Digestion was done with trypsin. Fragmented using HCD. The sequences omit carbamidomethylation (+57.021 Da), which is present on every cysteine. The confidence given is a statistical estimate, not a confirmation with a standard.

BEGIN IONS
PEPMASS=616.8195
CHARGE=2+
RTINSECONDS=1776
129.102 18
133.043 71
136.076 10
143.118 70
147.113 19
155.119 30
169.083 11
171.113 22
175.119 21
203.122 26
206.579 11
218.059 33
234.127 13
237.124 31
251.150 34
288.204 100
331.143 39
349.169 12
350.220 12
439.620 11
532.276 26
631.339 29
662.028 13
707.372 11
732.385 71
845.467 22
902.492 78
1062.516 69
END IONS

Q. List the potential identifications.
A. AVCGLTVEDIR 0.99

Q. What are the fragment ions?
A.
- y1+, 175.12
- y2+, 288.20
- y4+, 532.28
- y5+, 631.34
- y6+, 732.39
- y7+, 845.47
- y8+, 902.49
- y9+, 1062.52
- b2+, 171.11
- b3+, 331.14
- a2+, 143.12
- int(CG), 218.06
- immonium C(cam), 133.04

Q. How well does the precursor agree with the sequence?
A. m/z calculated: 616.8188. Resulting error: +1.1 ppm.

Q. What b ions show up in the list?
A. b2 and b3.

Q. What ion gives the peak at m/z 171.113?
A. Assignment for m/z 171.113: b2+, i.e. the first 2 residues (AV), charge 1+.